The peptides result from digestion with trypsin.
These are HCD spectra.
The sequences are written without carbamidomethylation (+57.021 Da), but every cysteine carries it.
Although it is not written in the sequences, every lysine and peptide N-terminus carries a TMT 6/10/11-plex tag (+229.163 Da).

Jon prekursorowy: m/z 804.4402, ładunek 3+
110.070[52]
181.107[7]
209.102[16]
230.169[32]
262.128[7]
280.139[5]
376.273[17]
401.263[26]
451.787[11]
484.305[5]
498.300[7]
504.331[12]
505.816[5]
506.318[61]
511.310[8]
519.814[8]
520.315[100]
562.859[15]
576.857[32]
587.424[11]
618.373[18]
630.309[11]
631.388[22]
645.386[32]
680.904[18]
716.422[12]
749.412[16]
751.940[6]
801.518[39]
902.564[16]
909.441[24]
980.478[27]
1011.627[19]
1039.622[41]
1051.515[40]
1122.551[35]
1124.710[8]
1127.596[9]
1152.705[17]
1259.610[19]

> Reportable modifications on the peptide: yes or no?
No, there is none to report.

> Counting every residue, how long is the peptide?
15 residues.

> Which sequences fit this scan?
- KVDTHIHAAACMNQK (prob. 99%)

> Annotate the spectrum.
* 110.07 = immonium H
* 181.11 = int. HA-CO
* 209.10 = int. HA
* 230.17 = tag ion
* 280.14 = int. HAA
* 376.27 = y1
* 401.26 = b3++
* 451.79 = b4++
* 504.33 = y2
* 511.31 = b5-H2O++
* 520.32 = b5++
* 576.86 = b6++
* 587.42 = b1
* 618.37 = y3
* 630.31 = y9++
* 645.39 = b7++
* 680.90 = b8++
* 716.42 = b9++
* 749.41 = y4
* 751.94 = b10++
* 801.52 = b3
* 902.56 = b4
* 909.44 = y5
* 980.48 = y6
* 1011.63 = a5
* 1039.62 = b5
* 1051.52 = y7
* 1122.55 = y8
* 1124.71 = a6
* 1152.71 = b6
* 1259.61 = y9

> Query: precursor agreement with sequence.
With a calculated m/z of 804.4467, the error comes to -8.0 ppm.

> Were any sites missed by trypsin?
1; cleavage was missed after K1.